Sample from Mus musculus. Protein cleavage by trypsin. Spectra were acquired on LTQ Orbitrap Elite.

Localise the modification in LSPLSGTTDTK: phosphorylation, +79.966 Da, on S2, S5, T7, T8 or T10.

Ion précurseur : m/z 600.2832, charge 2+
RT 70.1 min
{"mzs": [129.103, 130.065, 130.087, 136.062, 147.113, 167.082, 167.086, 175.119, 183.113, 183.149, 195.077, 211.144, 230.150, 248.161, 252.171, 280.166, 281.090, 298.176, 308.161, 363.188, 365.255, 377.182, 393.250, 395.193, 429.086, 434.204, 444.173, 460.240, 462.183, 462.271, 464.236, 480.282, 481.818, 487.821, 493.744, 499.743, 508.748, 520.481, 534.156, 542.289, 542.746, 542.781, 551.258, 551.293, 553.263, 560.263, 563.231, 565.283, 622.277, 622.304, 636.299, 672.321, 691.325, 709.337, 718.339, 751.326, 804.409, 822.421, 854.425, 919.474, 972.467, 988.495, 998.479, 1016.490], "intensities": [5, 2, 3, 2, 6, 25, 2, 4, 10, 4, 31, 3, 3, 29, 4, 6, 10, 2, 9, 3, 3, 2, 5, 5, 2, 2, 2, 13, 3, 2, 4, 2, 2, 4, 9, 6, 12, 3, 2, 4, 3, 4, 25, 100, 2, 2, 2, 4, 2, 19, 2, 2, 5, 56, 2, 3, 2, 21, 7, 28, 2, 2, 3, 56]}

Fits S2, not S5: y(7) at 709.337, y(8) at 822.421 and y(9) at 919.474. A fit to y(7) at 709.337, y(8) at 822.421 and y(9) at 919.474 is obtained with S2 and not with T7. y(7) at 709.337, y(8) at 822.421 and y(9) at 919.474: consistent with S2, not with T8. The peptide is LS[Phospho]PLSGTTDTK, with the modification on S2.

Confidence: 99%
Matched peaks: 551.293 precursor-H3PO4²⁺; 709.337 y(7); 248.161 y(2); 919.474 y(9); 822.421 y(8); 622.304 y(6); 460.240 y(9)²⁺; 281.090 b(2); 183.113 b(2)-H3PO4; 854.425 b(9)-H3PO4; 147.113 y(1); 280.166 b(3)-H3PO4; 129.103 y(1)-H2O; 691.325 y(7)-H2O; 393.250 b(4)-H3PO4; 464.236 y(4); 565.283 y(5); 183.149 internal PL-CO; 130.087 y(1)-NH3; 363.188 y(3); 230.150 y(2)-H2O; 211.144 internal PL; 988.495 y(10)-H3PO4; 804.409 y(8)-H2O; 480.282 b(5)-H3PO4; 298.176 internal PLS